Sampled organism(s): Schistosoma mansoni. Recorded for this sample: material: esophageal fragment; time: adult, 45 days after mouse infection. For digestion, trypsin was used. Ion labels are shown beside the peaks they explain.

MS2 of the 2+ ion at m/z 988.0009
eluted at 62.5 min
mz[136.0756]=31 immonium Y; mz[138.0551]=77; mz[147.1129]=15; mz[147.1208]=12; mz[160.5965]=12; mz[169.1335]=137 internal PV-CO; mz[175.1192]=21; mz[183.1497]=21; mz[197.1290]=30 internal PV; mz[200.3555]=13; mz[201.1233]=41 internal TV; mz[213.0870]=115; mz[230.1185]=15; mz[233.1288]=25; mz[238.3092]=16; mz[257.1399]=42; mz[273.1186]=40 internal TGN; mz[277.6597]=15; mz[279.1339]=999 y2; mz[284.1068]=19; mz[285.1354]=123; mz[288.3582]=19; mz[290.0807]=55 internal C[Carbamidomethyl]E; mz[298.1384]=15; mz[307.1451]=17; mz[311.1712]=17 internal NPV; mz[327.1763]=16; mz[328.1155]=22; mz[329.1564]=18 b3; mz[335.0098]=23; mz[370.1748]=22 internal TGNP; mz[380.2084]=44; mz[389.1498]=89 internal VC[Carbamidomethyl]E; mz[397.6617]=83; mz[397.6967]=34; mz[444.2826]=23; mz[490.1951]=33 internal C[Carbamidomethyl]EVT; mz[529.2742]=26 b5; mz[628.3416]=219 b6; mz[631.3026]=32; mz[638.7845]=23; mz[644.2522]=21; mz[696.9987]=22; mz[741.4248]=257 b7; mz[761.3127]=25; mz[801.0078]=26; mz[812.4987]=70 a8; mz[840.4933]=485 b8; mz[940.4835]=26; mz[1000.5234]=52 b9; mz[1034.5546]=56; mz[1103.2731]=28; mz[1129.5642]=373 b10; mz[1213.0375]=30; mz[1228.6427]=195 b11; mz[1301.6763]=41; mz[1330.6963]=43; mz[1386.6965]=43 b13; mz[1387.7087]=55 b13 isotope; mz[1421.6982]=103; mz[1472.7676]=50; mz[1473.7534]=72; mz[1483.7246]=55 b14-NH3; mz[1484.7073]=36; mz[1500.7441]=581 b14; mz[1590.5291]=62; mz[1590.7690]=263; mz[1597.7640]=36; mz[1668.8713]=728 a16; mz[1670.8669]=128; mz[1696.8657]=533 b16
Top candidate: RGDTVVLVC[Carbamidomethyl]EVTGNPVPY (confidence 0.99)
Modified residues: carbamidomethylation on C9
Share of listed intensity explained: 73%
Bonds covered: 11 of 17
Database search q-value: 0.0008
Neutral mass: 1973.987 Da
Termini: one end was not made by the enzyme
Order not fixed by the main ion series: R1-D3, T4-V5, T12-G13, P15-V16, P17-Y18